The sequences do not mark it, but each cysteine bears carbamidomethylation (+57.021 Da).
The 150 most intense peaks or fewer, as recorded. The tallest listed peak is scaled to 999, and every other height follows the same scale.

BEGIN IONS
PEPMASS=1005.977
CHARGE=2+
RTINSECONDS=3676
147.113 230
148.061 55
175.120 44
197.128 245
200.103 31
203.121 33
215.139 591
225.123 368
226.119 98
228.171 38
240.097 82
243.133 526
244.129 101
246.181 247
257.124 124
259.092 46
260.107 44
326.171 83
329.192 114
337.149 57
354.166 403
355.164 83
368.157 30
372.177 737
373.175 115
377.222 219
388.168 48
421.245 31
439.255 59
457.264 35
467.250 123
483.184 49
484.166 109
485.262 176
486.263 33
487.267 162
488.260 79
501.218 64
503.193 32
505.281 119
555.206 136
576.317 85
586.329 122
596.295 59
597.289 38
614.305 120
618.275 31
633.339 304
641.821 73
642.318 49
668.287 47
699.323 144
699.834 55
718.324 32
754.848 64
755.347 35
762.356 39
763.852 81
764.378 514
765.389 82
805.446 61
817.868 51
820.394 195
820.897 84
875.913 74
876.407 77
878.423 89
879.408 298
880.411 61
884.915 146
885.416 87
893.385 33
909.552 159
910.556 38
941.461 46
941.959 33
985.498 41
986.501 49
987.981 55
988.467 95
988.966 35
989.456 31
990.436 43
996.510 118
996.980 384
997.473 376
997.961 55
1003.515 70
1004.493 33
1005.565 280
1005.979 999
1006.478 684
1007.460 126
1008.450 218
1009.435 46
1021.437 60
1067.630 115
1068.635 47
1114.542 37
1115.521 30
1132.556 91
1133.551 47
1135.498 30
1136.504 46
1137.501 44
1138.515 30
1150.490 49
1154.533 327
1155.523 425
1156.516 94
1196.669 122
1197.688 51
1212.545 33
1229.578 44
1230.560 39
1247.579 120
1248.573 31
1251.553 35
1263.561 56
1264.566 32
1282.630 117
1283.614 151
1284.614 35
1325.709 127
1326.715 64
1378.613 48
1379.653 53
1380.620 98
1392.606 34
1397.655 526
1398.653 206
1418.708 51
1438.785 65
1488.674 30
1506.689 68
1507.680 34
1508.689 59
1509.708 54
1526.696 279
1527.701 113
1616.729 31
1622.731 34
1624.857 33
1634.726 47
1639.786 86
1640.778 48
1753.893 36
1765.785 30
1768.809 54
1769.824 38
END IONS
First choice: EIELENKFEN[+0.9840]MGAQMVK
Posterior probability: 0.99
Molecular formula: C86H139N21O30S2
Matched intensity: 67%
Backbone bonds with an ion: 16 of 16
Neutral mass: 2009.939 Da
Order not shown by the fragments: none
Interpreted peaks: 147.113 = y1; 200.103 = int AQ; 215.139 = a2; 225.123 = b2-H2O; 228.171 = y2-H2O; 243.133 = b2; 246.181 = y2; 257.124 = int GAQ; 260.107 = int QM; 354.166 = b3-H2O; 372.177 = b3; 377.222 = y3; 388.168 = int MGAQ; 457.264 = a4; 467.250 = b4-H2O; 485.262 = b4; 486.263 = b4 M+1; 487.267 = y4-H2O; 505.281 = y4; 576.317 = y5; 596.295 = b5-H2O; 614.305 = b5; 633.339 = y6; 718.324 = b12(2+); 754.848 = y13-H2O(2+); 755.347 = y13-H2O(2+) M+1; 763.852 = y13(2+); 764.378 = y7; 817.868 = b14(2+); 820.394 = y14(2+); 820.897 = y14(2+) M+1; 875.913 = y15-H2O(2+); 876.407 = y15-H2O(2+) M+1; 879.408 = y8; 880.411 = y8 M+1; 884.915 = y15(2+); 885.416 = y15(2+) M+1; 941.461 = y16(2+); 941.959 = y16(2+) M+1; 985.498 = b8-H2O; 986.501 = b8-H2O M+1; 990.436 = y9-H2O; 996.980 = prec-H2O(2+); 1003.515 = b8; 1005.979 = prec(2+); 1006.478 = prec(2+) M+1; 1008.450 = y9; 1114.542 = b9-H2O; 1115.521 = b9-NH3; 1132.556 = b9; 1133.551 = b9 M+1; 1155.523 = y10; 1229.578 = b10-H2O; 1230.560 = b10-NH3; 1247.579 = b10; 1248.573 = b10 M+1; 1283.614 = y11; 1284.614 = y11 M+1; 1378.613 = b11; 1379.653 = y12-H2O; 1380.620 = y12-NH3; 1397.655 = y12; 1398.653 = y12 M+1; 1488.674 = b13-H2O; 1506.689 = b13; 1507.680 = b13 M+1; 1508.689 = y13-H2O; 1526.696 = y13; 1527.701 = y13 M+1; 1616.729 = b14-H2O; 1634.726 = b14; 1639.786 = y14; 1640.778 = y14 M+1; 1765.785 = b15; 1768.809 = y15; 1769.824 = y15 M+1

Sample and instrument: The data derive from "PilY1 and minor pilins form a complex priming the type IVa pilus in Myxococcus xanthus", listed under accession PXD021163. Taxonomy: Myxococcus xanthus DK 1622. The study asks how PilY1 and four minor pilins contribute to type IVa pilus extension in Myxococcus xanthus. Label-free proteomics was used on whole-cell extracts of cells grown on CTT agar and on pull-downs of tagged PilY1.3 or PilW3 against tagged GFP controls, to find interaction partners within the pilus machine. Conditions of this sample: strain: DK1622 derivative. Protein digestion was performed with trypsin. Measurements were performed with Q Exactive as the instrument.